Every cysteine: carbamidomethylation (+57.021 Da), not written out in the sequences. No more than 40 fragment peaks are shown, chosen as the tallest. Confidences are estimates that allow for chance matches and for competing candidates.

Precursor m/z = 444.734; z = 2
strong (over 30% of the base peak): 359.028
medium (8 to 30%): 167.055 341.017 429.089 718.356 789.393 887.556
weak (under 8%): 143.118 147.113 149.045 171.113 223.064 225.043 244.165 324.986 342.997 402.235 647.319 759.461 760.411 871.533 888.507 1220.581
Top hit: VAANMSAPK 99%
Modifications: none | Theoretical neutral mass: 887.4535 Da | Intensity explained: 20% | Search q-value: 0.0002 | Protein match: NAC-alpha domain-containing protein 1 (Nacad, Q5SWP3) | Protein positions: 975-983 | Measured neutral mass: 887.453 Da | Order taken from the database: N4-M5, S6-A7
Peak labels: 143.118 a2, 147.113 y1, 171.113 b2, 244.165 y2, 402.235 y4, 647.319 y6, 718.356 y7, 789.393 y8

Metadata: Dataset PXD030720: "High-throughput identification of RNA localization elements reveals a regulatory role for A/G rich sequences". The sample comes from Mus musculus. Recorded for this sample: material: RNA pull-down eluate from differentiated neuronal cell lysate; extract: desthiobiotinylated RNA affinity purification. Peptides were generated by digestion with trypsin. Instrument used: Q Exactive HF. The software merged each recognised isotope cluster into one peak at charge 1.